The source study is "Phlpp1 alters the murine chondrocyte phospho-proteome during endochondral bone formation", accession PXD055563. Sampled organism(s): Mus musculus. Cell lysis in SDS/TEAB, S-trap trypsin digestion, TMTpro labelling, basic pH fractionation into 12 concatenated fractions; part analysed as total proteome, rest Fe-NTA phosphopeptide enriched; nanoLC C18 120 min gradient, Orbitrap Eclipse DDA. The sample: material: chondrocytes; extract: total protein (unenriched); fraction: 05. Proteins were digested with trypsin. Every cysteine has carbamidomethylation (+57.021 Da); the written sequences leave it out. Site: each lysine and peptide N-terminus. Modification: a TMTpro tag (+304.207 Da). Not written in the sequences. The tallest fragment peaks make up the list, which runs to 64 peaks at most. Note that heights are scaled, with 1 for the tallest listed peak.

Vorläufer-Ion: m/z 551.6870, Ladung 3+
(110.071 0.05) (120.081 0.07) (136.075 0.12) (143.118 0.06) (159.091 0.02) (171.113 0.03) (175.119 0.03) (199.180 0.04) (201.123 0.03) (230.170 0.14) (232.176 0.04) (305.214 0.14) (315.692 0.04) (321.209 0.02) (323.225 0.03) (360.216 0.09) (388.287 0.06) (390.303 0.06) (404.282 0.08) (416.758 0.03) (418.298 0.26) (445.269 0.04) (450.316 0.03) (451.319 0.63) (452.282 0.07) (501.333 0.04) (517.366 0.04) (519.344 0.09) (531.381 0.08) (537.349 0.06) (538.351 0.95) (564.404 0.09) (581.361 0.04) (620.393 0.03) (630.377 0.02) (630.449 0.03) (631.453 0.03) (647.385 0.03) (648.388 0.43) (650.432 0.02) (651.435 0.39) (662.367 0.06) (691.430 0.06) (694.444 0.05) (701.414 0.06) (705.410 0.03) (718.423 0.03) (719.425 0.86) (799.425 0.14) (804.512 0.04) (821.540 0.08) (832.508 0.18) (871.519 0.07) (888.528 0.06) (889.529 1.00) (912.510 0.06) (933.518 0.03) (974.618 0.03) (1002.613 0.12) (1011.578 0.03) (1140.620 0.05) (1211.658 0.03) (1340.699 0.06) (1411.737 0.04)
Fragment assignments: y1 +K (451.319), y2 +S (538.351), y3 +I (651.435), y5 +GI (821.540), b1 +I (418.298), b2 +T (519.344), b3 +E (648.388), b4 +A (719.425), b5 +I (832.508), b6 +G (889.529), b7 +I (1002.613), y5-NH3 (804.512), b2-H2O (501.333), b3-H2O (630.377), b4-H2O (701.414), b6-H2O (871.519), a1 (390.303), a3 (620.393), a4 (691.430), a7 (974.618), int(IG-CO) (143.118), int(IG) (171.113), int(IS) (201.123), cleaved tag (305.214)
Best candidate: ITEAIGIISK
Match probability: 99%
Alternative assignments: none in contention
Molecular formula: C63[13C]14H135N13[15N]4O21 | Theoretical neutral mass: 1652.0370 Da | Error: +1.3 ppm | Matched intensity: 73% | Backbone bonds with an ion: 9 of 9 | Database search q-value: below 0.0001 | Source protein: Condensin complex subunit 1 (Ncapd2, Q8K2Z4) | Location: 624-633